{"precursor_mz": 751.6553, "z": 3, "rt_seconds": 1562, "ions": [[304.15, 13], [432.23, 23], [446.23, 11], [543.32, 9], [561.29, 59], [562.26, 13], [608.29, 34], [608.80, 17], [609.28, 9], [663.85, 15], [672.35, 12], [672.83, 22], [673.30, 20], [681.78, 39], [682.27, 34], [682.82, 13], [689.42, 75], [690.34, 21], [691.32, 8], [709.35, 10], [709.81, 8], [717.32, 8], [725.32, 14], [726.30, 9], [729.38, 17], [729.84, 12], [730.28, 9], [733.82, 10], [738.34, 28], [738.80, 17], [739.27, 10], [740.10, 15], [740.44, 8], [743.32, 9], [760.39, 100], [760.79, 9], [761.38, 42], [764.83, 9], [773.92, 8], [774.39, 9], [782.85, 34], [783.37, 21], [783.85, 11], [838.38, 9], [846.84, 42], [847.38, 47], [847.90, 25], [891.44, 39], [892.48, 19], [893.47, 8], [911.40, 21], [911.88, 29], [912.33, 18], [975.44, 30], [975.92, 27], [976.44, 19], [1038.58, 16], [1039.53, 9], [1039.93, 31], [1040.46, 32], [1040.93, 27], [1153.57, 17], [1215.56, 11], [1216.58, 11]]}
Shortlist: {"IGETHDGASTMDFMAQEQER": "99%"}
Formula: C91H141N27O36S2; Precursor error: -1.5 ppm; Share of listed intensity explained: 55%; Bond coverage: 9 of 19; Protein match: Elongation factor G (fusA, Q8G5B6); Residues: 41-60; Order not shown by the fragments: I1-M11
Ion assignments:
m/z 304.15: y2
m/z 432.23: y3
m/z 446.23: y7 2+
m/z 543.32: y4-H2O
m/z 561.29: y4
m/z 562.26: y4 13C
m/z 608.29: b12 2+
m/z 672.35: y5-NH3
m/z 672.83: b13-H2O 2+
m/z 681.78: b13 2+
m/z 689.42: y5
m/z 690.34: y5 13C
m/z 738.34: b14-H2O 2+
m/z 743.32: y6-NH3
m/z 760.39: y6
m/z 773.92: b15-H2O 2+
m/z 782.85: b15 2+
m/z 846.84: b16 2+
m/z 891.44: y7
m/z 892.48: y7 13C
m/z 911.40: b17 2+
m/z 975.44: b18 2+
m/z 1038.58: y8
m/z 1039.53: y8 13C
m/z 1039.93: b19 2+
m/z 1153.57: y9
m/z 1215.56: b12

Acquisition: The study covers Bifidobacterium longum subsp. infantis and Bifidobacterium longum subsp. infantis ATCC 15697 = JCM 1222 = DSM 20088. Recorded for this sample: strain: ATCC 15697 (UMA 272); material: cells; medium: modified MRS with L-cysteine 0.03% only; time: mid-exponential phase. The peptides come from proteins digested with trypsin. Source instrument: Orbitrap Fusion. Fragment masses are of low resolution, good to about 0.5 m/z.